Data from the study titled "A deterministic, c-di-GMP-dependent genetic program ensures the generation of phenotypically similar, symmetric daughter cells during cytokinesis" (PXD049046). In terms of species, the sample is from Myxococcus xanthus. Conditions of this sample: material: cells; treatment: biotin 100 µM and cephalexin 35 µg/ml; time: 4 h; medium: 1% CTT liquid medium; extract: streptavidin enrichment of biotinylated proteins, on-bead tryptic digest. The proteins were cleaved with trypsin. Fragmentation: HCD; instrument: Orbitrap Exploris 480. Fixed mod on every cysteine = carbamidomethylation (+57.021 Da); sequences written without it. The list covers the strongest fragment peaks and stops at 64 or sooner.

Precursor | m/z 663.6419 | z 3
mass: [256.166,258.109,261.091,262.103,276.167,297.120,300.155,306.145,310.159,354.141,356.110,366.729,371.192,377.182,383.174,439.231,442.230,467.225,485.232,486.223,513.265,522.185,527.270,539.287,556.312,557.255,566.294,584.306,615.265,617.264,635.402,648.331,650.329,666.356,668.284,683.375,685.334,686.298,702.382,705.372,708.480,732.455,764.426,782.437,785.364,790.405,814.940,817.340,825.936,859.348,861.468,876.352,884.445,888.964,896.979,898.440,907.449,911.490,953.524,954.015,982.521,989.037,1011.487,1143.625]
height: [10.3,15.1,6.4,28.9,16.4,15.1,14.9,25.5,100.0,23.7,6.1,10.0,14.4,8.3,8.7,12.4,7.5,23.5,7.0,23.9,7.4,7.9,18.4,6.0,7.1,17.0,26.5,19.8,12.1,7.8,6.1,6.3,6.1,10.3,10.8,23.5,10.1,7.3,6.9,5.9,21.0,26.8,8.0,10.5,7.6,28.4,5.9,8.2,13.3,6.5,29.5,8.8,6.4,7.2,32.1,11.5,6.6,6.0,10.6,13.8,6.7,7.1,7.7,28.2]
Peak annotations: y2+ at 262.103, y4+ at 522.185, y5+ at 876.352, b5+ at 485.232, b6+ at 584.306, b7+ at 683.375, b8+ at 782.437, b9+ at 911.490, b10+ at 982.521, y5-NH3+ at 859.348, b3-H2O+ at 297.120, b4-H2O+ at 354.141, b5-H2O+ at 467.225, b6-H2O+ at 566.294, b7-NH3+ at 666.356, b8-H2O+ at 764.426, a6+ at 556.312, VEA internal at 300.155, AMK[+226.0776] internal at 557.255, K[+226.0776]ME internal at 615.265, MK[+226.0776]M internal at 617.264, EAMK[+226.0776] internal at 686.298
Matches:
1) EGQGLVVVEAMK[+226.0776]MENE, 90%
PTMs: biotinylation on K12
Share of listed intensity explained: 32%
Bonds covered: 9 of 15
Precursor neutral mass: 1987.904 Da
Cleavage: one end was not made by the enzyme